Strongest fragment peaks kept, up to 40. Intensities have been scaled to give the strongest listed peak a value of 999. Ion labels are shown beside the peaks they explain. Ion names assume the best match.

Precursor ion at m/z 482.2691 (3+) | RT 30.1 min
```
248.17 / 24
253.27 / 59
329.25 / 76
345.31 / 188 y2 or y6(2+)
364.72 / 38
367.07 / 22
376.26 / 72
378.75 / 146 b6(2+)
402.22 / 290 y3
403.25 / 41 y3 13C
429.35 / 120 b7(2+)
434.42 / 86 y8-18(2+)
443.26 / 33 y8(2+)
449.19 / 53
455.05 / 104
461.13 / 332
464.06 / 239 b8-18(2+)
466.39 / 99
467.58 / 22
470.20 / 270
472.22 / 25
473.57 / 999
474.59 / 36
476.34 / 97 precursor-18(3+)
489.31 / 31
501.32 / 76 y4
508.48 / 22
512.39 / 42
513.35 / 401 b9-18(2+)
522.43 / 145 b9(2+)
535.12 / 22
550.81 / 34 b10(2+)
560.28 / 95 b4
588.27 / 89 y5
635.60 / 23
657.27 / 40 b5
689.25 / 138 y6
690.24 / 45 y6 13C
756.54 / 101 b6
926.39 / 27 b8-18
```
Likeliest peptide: (+229.16)-SGADPVTSVGK(+42.01)R - almost certain
Mods: a TMT 6/10/11-plex tag on the N-terminus and acetylation on K11; Molecular formula: C58[13C]4H106N17[15N]O21; Monoisotopic mass: 1443.7884 Da; Mass error: -2.1 ppm; Matched intensity: 51%; Cleavages seen: 7 of 11; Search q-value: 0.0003; Protein match: Transcription factor IIIB 90 kDa subunit (BRF1, Q92994); Location: 580-591; Neutral mass: 1443.785 Da

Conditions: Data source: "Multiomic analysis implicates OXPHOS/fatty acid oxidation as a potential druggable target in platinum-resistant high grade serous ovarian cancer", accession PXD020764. The sample material stems from Homo sapiens. The sample: material: cells; health: high grade serous ovarian cancer; extract: acetyl-lysine peptide enrichment (acetylome); multiplexed conditions: cell line pairs (platinum-sensitive and resistant), carboplatin 8 h, 24 h or vehicle, plus bridge channel. The enzyme used for digestion was trypsin. Measured on Orbitrap Fusion (CID). Fragment masses are of low resolution, good to about 0.5 m/z.